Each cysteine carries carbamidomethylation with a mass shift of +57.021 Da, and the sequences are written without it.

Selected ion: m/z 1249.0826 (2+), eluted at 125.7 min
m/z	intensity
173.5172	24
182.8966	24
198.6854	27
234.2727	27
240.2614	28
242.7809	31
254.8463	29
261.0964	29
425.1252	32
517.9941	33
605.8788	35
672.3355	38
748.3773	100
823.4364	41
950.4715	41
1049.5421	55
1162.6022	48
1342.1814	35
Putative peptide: EMLAGCGAGTCQVIVTTPMEMLK 60% or none of these 40%
Precursor neutral mass: 2496.151 Da
Matched peaks:
- y6, 748.3773
- y8, 950.4715
- y9, 1049.5421
- y10, 1162.6022

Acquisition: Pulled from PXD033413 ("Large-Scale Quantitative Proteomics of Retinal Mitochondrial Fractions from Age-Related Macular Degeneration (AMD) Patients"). The sample was obtained from Homo sapiens. Experimental condition: material: retinal pigment epithelium, organelle-enriched fraction; clinical group: early AMD (Minnesota Grading System stage 2). Digested with trypsin. Acquisition instrument: Orbitrap Fusion Lumos.